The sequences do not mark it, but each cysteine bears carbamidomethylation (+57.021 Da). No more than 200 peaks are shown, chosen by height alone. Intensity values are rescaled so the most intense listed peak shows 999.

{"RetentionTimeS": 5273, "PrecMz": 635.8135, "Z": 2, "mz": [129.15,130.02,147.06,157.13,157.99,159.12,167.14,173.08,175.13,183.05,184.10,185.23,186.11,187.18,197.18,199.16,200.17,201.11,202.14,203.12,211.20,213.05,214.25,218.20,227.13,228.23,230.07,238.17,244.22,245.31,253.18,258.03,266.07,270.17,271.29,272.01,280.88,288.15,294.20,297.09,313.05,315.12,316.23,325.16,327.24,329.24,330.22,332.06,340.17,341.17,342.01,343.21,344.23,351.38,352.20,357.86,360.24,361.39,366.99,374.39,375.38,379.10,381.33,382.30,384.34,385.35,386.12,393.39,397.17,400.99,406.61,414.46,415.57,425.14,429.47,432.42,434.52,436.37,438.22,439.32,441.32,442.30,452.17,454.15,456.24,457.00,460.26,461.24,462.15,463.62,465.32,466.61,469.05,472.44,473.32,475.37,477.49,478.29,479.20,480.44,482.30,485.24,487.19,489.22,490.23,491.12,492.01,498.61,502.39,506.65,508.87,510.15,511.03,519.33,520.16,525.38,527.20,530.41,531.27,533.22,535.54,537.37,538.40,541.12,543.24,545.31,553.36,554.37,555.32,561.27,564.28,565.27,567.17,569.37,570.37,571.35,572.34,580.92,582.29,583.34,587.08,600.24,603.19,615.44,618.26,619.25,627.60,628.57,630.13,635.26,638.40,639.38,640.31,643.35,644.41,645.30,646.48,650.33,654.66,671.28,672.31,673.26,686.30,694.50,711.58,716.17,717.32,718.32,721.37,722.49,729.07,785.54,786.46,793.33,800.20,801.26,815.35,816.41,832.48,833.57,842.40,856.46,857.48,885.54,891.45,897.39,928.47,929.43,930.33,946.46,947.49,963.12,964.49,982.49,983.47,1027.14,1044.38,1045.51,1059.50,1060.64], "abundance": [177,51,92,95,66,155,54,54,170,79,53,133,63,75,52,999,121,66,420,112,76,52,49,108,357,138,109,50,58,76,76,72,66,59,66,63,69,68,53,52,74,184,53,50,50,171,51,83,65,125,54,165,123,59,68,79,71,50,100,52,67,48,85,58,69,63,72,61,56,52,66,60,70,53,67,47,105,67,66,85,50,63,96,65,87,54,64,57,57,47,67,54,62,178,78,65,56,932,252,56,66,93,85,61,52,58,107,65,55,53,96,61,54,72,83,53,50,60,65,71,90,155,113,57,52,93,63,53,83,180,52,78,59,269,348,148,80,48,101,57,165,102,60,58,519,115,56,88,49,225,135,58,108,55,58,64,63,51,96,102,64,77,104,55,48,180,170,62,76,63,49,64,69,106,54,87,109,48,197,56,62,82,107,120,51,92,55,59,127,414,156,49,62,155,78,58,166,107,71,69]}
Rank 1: ILNDVGT[Phospho]PYAK
Match confidence: near certain, 99%
Close rivals: none found
Modifications: phosphorylation on T7; Formula: C54H88N13O20P; Backbone bonds with an ion: 8 of 10; Protein: Nuclear division defective protein 1 (NDD1, Q08887); Position in protein: 271-281; Measured neutral mass: 1269.612 Da
Peak labels: 129.15 y1-H2O, 147.06 y1, 199.16 a2, 218.20 y2, 227.13 b2, 341.17 b3, 381.33 y3, 438.22 b4-H2O, 439.32 b4-NH3, 456.24 b4, 478.29 y4, 479.20 y4 M+1, 555.32 b5, 561.27 y5-H3PO4, 570.37 y10-H2O 2+, 618.26 y6-H3PO4, 619.25 y6-H3PO4 M+1, 716.17 y6, 793.33 b7, 815.35 y7, 816.41 y7 M+1, 832.48 y8-H3PO4, 833.57 y8-H3PO4 M+1, 930.33 y8, 946.46 y9-H3PO4, 947.49 y9-H3PO4 M+1, 1044.38 y9, 1045.51 y9 M+1, 1059.50 y10-H3PO4

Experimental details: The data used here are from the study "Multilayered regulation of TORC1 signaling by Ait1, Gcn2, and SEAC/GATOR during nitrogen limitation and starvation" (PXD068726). Organism(s): Saccharomyces cerevisiae. Peptides were produced with trypsin as the protease. Data were collected on Orbitrap Fusion Lumos. Fragment masses are of low resolution, good to about 0.5 m/z.